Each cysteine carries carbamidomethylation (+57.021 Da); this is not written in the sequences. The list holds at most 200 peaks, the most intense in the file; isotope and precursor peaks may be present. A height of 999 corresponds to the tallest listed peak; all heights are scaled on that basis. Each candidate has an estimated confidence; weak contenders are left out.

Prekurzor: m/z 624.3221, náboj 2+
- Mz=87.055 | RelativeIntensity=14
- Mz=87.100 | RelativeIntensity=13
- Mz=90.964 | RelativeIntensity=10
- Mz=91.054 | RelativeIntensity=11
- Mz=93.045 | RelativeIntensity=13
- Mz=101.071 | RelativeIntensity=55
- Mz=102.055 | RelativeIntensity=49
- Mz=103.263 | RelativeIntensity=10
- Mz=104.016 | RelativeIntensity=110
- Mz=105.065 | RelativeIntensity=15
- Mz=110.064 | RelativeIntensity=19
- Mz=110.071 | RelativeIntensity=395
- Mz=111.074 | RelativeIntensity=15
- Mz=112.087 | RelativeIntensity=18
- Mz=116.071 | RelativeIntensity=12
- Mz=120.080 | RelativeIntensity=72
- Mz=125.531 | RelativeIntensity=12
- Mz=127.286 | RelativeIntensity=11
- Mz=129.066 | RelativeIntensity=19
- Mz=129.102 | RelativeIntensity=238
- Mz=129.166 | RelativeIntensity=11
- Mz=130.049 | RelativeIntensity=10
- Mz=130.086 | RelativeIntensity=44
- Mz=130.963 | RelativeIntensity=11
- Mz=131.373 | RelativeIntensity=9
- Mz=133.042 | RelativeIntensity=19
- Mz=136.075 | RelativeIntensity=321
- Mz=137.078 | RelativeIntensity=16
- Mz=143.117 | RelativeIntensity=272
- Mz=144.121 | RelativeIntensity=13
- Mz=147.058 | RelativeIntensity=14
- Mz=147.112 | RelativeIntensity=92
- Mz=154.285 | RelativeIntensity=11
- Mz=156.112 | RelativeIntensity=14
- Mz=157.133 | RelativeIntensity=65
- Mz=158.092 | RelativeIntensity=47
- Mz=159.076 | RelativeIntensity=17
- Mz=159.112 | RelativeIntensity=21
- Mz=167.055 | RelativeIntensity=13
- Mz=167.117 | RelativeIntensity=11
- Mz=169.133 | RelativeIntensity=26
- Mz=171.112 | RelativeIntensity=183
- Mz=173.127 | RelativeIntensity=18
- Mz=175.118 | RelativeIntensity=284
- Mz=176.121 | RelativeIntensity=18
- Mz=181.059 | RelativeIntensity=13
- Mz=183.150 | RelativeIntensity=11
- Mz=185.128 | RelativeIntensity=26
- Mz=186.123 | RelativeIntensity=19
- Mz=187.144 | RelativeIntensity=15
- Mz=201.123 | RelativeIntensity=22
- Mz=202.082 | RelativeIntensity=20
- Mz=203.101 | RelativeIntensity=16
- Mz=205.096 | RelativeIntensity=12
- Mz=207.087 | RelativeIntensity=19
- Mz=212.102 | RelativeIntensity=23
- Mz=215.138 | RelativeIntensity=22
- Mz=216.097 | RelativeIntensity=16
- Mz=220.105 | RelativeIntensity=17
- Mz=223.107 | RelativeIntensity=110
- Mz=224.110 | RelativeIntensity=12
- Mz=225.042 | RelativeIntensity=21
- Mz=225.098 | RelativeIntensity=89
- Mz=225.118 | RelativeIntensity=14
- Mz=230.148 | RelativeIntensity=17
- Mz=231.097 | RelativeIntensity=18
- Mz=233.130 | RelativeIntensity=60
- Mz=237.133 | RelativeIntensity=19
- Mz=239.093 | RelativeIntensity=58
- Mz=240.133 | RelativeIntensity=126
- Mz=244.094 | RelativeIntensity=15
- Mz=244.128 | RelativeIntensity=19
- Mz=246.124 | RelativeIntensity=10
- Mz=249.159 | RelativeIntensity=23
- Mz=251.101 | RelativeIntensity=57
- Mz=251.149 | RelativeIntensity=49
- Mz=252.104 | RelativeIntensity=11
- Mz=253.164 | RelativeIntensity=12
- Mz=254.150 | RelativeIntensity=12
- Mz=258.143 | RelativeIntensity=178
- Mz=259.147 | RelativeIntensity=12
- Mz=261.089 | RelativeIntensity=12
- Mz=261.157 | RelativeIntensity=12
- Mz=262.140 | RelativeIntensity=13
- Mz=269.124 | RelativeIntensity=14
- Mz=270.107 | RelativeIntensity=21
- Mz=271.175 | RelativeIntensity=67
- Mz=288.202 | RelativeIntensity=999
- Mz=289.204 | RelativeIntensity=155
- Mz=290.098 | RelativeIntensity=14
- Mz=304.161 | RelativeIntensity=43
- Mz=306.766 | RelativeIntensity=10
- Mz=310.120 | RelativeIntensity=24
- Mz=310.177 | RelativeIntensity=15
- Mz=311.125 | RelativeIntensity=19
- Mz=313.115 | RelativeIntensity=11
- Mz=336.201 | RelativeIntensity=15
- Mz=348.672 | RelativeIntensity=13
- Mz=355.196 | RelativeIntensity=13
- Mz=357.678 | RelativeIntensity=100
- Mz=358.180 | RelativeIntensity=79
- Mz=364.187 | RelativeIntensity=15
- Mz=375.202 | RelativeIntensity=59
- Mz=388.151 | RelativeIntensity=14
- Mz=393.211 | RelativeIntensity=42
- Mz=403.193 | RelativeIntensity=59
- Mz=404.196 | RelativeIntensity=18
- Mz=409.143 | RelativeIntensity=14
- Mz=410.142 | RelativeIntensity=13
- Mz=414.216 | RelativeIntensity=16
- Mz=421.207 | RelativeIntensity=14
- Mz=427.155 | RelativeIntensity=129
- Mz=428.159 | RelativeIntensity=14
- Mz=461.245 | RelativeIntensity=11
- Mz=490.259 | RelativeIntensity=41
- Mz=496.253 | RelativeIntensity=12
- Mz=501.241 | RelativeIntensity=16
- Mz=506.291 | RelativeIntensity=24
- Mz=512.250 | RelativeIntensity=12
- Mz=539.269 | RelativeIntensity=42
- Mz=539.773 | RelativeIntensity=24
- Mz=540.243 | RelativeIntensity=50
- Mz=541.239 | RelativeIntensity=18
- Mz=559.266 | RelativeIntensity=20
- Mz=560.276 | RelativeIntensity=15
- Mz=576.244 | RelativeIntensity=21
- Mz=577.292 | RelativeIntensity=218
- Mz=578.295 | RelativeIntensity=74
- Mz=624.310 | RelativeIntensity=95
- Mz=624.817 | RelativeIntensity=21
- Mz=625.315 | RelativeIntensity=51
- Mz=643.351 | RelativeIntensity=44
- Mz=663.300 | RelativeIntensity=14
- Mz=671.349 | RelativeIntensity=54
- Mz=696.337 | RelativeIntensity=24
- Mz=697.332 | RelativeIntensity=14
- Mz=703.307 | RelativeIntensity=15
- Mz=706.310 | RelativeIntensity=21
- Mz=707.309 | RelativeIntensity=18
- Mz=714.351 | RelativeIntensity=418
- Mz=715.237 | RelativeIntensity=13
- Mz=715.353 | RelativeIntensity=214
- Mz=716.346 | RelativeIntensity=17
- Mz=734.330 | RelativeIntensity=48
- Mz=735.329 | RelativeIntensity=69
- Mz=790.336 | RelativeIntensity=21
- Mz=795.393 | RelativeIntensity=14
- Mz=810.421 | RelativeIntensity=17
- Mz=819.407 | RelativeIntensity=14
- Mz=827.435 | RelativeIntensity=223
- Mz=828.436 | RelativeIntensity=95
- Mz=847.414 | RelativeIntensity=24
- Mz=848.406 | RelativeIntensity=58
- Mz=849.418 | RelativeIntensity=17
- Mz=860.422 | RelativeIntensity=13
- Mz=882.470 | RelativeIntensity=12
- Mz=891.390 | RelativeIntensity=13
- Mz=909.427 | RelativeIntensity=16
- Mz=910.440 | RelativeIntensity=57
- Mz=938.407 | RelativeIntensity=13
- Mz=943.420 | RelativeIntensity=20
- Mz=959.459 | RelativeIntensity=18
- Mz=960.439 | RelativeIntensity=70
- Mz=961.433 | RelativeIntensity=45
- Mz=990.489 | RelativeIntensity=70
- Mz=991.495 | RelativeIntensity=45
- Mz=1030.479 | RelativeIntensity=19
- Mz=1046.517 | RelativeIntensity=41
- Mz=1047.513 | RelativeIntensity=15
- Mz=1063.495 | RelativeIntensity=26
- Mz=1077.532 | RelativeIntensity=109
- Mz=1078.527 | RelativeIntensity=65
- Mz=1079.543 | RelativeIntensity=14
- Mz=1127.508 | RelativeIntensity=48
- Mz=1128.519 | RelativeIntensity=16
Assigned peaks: 110.071 (imm H), 111.074 (imm H isotope), 112.087 (imm R-NH3), 136.075 (imm Y), 137.078 (imm Y isotope), 143.117 (a(2)), 144.121 (a(2) isotope), 158.092 (y(1)-NH3), 171.112 (b(2)), 173.127 (LS-CO internal), 175.118 (y(1)), 176.121 (y(1) isotope), 201.123 (LS internal), 207.087 (HS-H2O internal), 223.107 (SY-CO internal), 224.110 (SY-CO internal isotope), 225.098 (HS internal), 230.148 (a(3)), 240.133 (b(3)-H2O), 251.101 (SY internal), 251.149 (LH internal), 252.104 (SY internal isotope), 258.143 (b(3)), 259.147 (b(3) isotope), 271.175 (y(2)-NH3), 288.202 (y(2)), 289.204 (y(2) isotope), 290.098 (SSD internal), 348.672 (y(6)-H2O++), 357.678 (y(6)++), 358.180 (y(6)++ isotope), 364.187 (LSY internal), 393.211 (a(4)), 403.193 (b(4)-H2O), 404.196 (b(4)-H2O isotope), 421.207 (b(4)), 427.155 (HSSD internal), 428.159 (HSSD internal isotope), 490.259 (y(4)), 501.241 (SYLH internal), 539.269 (y(9)++), 539.773 (y(9)++ isotope), 577.292 (y(5)), 578.295 (y(5) isotope), 643.351 (a(6)), 671.349 (b(6)), 696.337 (y(6)-H2O), 714.351 (y(6)), 715.353 (y(6) isotope), 827.435 (y(7)), 828.436 (y(7) isotope), 960.439 (b(9)), 990.489 (y(8)), 991.495 (y(8) isotope), 1077.532 (y(9)), 1078.527 (y(9) isotope)
Peptide: GLSYLHSSDIR
Probability: 0.99
Modified residues: none; Calculated monoisotopic mass: 1246.6306 Da; Intensity explained: 66%; Bonds covered: 8 of 10; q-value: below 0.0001; Organism: Mytilus edulis; Observed mass: 1246.630 Da

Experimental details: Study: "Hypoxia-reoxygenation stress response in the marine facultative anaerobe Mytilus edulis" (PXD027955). Sample species: Mytilus edulis. Enzymatic digestion was performed using trypsin. Mass spectrometer used: Q Exactive.